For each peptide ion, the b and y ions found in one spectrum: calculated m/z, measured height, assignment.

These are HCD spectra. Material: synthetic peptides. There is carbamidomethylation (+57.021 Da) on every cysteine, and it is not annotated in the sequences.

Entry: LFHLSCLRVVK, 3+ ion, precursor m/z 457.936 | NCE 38
• 147.113 680 y1
• 173.128 90 y3²⁺
• 246.181 80 y2
• 261.160 70 b2
• 345.250 40 y3
• 387.736 50 y6²⁺
• 398.219 420 b3
• 431.252 230 y7²⁺
• 487.794 180 y8²⁺
• 501.351 90 y4
• 511.303 10 b4
• 514.279 120 b8²⁺
• 556.324 200 y9²⁺
• 614.435 150 y5
• 629.858 10 y10²⁺
• 774.465 240 y6
• 861.497 1000 y7
• 974.582 490 y8

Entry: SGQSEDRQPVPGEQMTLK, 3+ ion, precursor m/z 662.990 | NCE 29
• 145.061 30 b2
• 147.113 10 y1
• 273.119 50 b3
• 360.151 20 b4
• 361.245 10 y3
• 444.694 160 b8²⁺
• 452.234 280 y8²⁺
• 492.285 20 y4
• 493.220 150 b9²⁺
• 542.755 90 b10²⁺
• 620.344 20 y5
• 692.374 10 y12²⁺
• 749.386 10 y6
• 749.888 30 y13²⁺
• 760.322 20 b7
• 806.408 50 y7
• 814.409 40 y14²⁺
• 857.925 140 y15²⁺
• 888.381 270 b8
• 903.460 1000 y8
• 1002.529 10 y9
• 1084.502 100 b10
• 1099.582 10 y10

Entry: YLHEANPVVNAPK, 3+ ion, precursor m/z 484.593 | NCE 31
• 147.113 40 y1
• 244.166 490 y2
• 264.661 10 y5²⁺
• 315.203 140 y3
• 362.721 330 y7²⁺
• 364.672 90 b6²⁺
• 413.198 240 b7²⁺
• 414.214 90 b3
• 429.246 190 y4
• 528.314 1000 y5
• 543.256 80 b4
• 614.293 160 b5
• 627.382 180 y6
• 724.435 150 y7
• 728.336 680 b6
• 825.389 20 b7
• 924.457 10 b8

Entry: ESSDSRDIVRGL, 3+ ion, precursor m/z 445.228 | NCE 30
• 132.102 80 y1
• 189.123 20 y2
• 217.082 20 b2
• 345.224 70 y3
• 414.756 60 y7²⁺
• 444.293 290 y4
• 458.272 1000 y8²⁺
• 515.786 500 y9²⁺
• 557.377 60 y5
• 559.302 740 y10²⁺
• 602.818 270 y11²⁺
• 672.404 60 y6

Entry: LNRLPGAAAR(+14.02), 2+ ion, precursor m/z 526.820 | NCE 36
• 189.135 460 y1
• 228.134 140 b2
• 278.664 90 y6²⁺
• 384.235 350 b3
• 413.256 140 y8²⁺
• 459.267 90 y5
• 470.278 50 y9²⁺
• 497.319 60 b4
• 556.320 1000 y6
• 651.394 40 b6
• 669.404 410 y7
• 722.431 40 b7
• 793.468 200 b8
• 864.505 210 b9

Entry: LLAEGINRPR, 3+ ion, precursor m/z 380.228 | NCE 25
• 227.175 50 b2
• 272.172 10 y2
• 356.714 80 y6²⁺
• 421.236 60 y7²⁺
• 456.754 1000 y8²⁺
• 513.296 360 y9²⁺

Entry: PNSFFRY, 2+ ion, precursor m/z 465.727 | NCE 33
• 182.081 50 y1
• 212.103 220 b2
• 299.135 50 b3
• 338.182 50 y2
• 375.190 10 b6²⁺
• 485.251 250 y3
• 632.319 160 y4
• 719.351 660 y5
• 833.394 1000 y6

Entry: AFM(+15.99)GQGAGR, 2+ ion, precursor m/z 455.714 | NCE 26
• 175.119 20 y1
• 219.113 240 b2
• 232.140 70 y2
• 303.178 40 y3
• 346.661 290 y7²⁺
• 360.199 280 y4
• 366.148 130 b3
• 420.195 220 y8²⁺
• 423.170 20 b4
• 488.258 90 y5
• 545.279 1000 y6
• 551.228 10 b5
• 692.314 610 y7

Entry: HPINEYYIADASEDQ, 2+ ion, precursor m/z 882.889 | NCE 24
• 147.076 450 y1
• 235.119 80 b2
• 262.103 1000 y2
• 348.203 50 b3
• 391.146 200 y3
• 459.211 90 b7²⁺
• 462.246 20 b4
• 478.178 420 y4
• 515.753 280 b8²⁺
• 549.215 210 y5
• 551.272 180 b9²⁺
• 591.289 70 b5
• 608.785 280 b10²⁺
• 644.304 170 b11²⁺
• 664.242 230 y6
• 687.820 90 b12²⁺
• 735.279 390 y7
• 752.341 10 b13²⁺
• 754.352 250 b6
• 809.855 30 b14²⁺
• 848.363 180 y8
• 917.415 540 b7
• 1011.427 90 y9
• 1030.499 880 b8
• 1101.536 660 b9
• 1174.490 30 y10
• 1216.563 400 b10
• 1287.600 680 b11
• 1374.632 300 b12
• 1503.675 460 b13
• 1618.702 230 b14

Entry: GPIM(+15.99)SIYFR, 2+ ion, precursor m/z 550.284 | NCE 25
• 155.081 730 b2
• 175.119 140 y1
• 268.166 380 b3
• 322.187 180 y2
• 415.201 350 b4
• 416.705 60 y6²⁺
• 473.247 210 y7²⁺
• 485.251 480 y3
• 502.233 70 b5
• 521.773 650 y8²⁺
• 598.335 220 y4
• 615.317 70 b6
• 685.367 930 y5
• 778.380 40 b7
• 832.402 1000 y6
• 925.449 20 b8
• 945.486 330 y7

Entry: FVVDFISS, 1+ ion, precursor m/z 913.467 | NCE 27
• 193.082 60 y2
• 247.144 660 b2
• 306.166 40 y3
• 346.213 170 b3
• 453.234 40 y4
• 461.239 1000 b4
• 608.308 850 b5
• 667.330 70 y6
• 721.392 330 b6
• 808.424 90 b7

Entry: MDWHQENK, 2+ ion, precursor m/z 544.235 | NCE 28
• 147.113 130 y1
• 247.075 170 b2
• 261.156 270 y2
• 328.162 70 y5²⁺
• 390.198 60 y3
• 421.201 1000 y6²⁺
• 433.154 50 b3
• 471.182 20 b7²⁺
• 478.715 380 y7²⁺
• 518.257 220 y4
• 570.213 130 b4
• 655.316 370 y5
• 698.271 100 b5
• 827.314 230 b6
• 841.395 230 y6
• 941.357 100 b7
• 956.422 240 y7